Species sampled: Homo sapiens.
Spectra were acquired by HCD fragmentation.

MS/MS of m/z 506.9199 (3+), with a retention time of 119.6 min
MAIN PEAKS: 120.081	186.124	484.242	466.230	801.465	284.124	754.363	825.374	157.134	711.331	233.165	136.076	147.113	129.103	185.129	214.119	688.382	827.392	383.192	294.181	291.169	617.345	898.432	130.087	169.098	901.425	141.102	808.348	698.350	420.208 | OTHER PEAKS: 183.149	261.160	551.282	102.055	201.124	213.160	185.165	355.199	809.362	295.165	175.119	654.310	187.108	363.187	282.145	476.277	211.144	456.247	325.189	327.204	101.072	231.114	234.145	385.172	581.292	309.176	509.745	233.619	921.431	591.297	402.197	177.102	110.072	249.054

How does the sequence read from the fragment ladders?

The uncharged mass of the precursor at m/z 506.9199 (3+) is 1517.738 Da.

In the y series, reading runs from the C-terminus and begins at water plus a proton (19.018):
y1 147.113: +128.095 = K
y2 234.145: +87.032 = S
y3 291.169: +57.024 = G
y4 420.208: +129.039 = E
y6 654.310: +234.102 = a mass that would fit A + Y, or F + S, or H + P
y7 711.331: +57.021 = G
y8 825.374: +114.043 = N
Delta mass, final y ion to intact peptide (MH+): 693.37 = an unresolved gap

b series, read from the N-terminus, starting from a proton (1.007):
b2 169.098: +168.091 = a mass that would fit A + P
b3 284.124: +115.026 = D
b4 383.192: +99.068 = V
b5 484.242: +101.050 = T
b6 581.292: +97.050 = P

The complement of y 825.374 lies 113.09 from b 581.292: L/I

What the steps support is <168.091>DVTPLNG<234.102>EGSK; they leave the rest open. Each L may be isoleucine.

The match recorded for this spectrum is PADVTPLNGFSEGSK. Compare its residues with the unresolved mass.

Gap 168.091 -> PA (168.090)
Gap 234.102 -> FS (234.100)
Its calculated mass is 1517.736 Da, and the precursor gives 1517.738.

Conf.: 0.99
Assignments: Imm-E at 102.06; Imm-F at 120.08; y1-H2O at 129.10; y1-NH3 at 130.09; a2 at 141.10; y1 at 147.11; b2 at 169.10; int. PL-CO at 183.15; int. VT at 201.12; int. PL at 211.14; y2 at 234.15; b3 at 284.12; y3 at 291.17; int. PLN at 325.19; a4 at 355.20; b4 at 383.19; y4-H2O at 402.20; y4 at 420.21; a5 at 456.25; b5-H2O at 466.23; b5 at 484.24; y10-NH3²⁺ at 509.75; b6 at 581.29; y6 at 654.31; y7 at 711.33; y8-NH3 at 808.35; y8 at 825.37; y9-NH3 at 921.43